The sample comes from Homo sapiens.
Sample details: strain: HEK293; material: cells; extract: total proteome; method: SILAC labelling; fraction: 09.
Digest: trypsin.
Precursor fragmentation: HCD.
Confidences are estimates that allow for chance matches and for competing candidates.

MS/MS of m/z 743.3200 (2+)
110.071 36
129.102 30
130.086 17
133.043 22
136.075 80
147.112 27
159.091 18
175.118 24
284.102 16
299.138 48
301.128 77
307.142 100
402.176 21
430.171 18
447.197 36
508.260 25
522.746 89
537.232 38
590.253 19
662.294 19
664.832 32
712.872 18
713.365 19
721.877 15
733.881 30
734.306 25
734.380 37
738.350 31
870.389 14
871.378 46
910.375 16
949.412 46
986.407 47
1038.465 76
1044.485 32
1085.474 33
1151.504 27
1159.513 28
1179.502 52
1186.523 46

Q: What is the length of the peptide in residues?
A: The peptide has 11 residues.

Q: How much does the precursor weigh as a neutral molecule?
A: From (m/z − 1.00728) × 2 we get 1484.625 Da.

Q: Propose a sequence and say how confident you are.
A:
1) YYDHRVDTEC(cam)K [99%]

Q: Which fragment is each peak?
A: 147.112 y1; 307.142 y2; 537.232 y4; 1044.485 y8; 522.746 y8++; 1159.513 y9; 949.412 b7; 1179.502 b9; 590.253 b9++; 129.102 y1-H2O; 130.086 y1-NH3; 299.138 a2; 1151.504 a9; 508.260 internal DHRV; 110.071 imm(H); 133.043 imm(C(cam)); 136.075 imm(Y)

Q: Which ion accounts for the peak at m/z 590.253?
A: The peak at m/z 590.253 comes from b9++, that is, the first 9 residues (YYDHRVDTE), charge 2+.

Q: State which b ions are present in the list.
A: b7 and b9.